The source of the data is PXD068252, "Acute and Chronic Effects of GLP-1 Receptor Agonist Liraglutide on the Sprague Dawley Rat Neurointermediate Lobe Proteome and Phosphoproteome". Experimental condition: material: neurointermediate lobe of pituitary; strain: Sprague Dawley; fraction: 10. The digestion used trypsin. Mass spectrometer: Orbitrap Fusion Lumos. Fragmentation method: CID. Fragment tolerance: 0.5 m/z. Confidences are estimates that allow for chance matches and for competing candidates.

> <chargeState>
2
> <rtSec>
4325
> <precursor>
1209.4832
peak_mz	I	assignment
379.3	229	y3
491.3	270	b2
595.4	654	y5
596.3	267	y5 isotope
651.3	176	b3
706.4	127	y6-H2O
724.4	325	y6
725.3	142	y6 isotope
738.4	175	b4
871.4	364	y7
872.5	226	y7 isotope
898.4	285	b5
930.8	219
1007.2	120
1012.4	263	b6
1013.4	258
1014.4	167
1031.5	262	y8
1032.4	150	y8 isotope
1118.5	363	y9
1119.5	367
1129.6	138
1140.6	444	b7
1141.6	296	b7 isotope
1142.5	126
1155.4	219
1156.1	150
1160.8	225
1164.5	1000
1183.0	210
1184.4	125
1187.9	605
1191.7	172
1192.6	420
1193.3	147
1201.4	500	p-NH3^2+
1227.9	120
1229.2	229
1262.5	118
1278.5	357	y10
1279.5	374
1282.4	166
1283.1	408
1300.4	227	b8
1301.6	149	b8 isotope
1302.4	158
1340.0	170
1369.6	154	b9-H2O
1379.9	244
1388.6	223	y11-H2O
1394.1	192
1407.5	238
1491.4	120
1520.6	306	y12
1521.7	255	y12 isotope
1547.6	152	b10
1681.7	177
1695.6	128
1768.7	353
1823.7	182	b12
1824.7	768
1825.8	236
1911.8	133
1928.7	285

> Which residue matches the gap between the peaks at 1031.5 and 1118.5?
Observed 87.0, residue mass 87.0, matched to serine (S).

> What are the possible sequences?
* [+304.2071]-GEC[+57.0215]SC[+57.0215]NQC[+57.0215]SC[+57.0215]FESEFGR (prob. 99%)

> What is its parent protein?
Integrin beta (rCG_52552, A6IRK0), residues 526 to 542 (not unique: other genes encoding it, 1).